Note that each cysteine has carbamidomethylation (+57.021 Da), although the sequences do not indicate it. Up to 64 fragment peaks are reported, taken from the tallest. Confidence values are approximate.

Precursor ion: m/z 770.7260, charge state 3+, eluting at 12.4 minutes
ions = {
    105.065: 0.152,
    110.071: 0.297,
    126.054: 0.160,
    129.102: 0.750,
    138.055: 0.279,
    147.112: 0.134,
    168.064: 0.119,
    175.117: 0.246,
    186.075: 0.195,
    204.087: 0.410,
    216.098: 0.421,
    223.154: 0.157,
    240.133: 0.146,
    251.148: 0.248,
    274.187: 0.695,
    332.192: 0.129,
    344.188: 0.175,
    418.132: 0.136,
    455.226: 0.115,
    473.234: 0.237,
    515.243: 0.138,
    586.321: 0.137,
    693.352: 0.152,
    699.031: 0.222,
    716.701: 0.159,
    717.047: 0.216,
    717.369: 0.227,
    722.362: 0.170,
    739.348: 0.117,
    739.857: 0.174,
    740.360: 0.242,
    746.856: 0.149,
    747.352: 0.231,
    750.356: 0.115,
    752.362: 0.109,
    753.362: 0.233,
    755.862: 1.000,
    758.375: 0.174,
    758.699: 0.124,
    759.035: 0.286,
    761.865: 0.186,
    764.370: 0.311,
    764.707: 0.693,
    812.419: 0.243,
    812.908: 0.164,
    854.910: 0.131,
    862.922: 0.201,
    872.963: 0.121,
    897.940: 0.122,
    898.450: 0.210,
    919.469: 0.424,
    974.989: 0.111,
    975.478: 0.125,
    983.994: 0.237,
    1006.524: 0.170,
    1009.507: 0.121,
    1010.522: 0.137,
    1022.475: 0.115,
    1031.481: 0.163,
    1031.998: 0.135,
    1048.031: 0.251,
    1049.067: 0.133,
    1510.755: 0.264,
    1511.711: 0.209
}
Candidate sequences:
  SQKQ[Deamidated]ITIPSQEQEHSQKANK | 0.90
Modified residues: deamidation on Q4; Precursor error: -2.2 ppm; Bond coverage: 8 of 19; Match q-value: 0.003; Protein: Semenogelin-1 (SEMG1, P04279); Location: 326-345
Peak assignments: 110.07 is Imm-H, 129.10 is y1-H2O, 147.11 is y1, 216.10 is b2, 332.19 is y3, 344.19 is b3, 455.23 is b4-H2O, 473.23 is b4, 586.32 is b5, 699.03 is y18³⁺, 746.86 is y13-H2O²⁺, 747.35 is y13-NH3²⁺, 755.86 is y13²⁺, 812.42 is y14²⁺, 862.92 is y15²⁺, 919.47 is y16²⁺, 974.99 is y17-H2O²⁺, 975.48 is y17-NH3²⁺, 983.99 is y17²⁺, 1048.03 is y18²⁺

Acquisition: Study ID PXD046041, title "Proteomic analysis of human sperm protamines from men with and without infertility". Sample from Homo sapiens. Conditions of this sample: material: sperm; extract: acid-extracted protamines, gel bands of protamine 1 and 2. Proteins were cut into peptides with trypsin. Acquired on Orbitrap Fusion Lumos.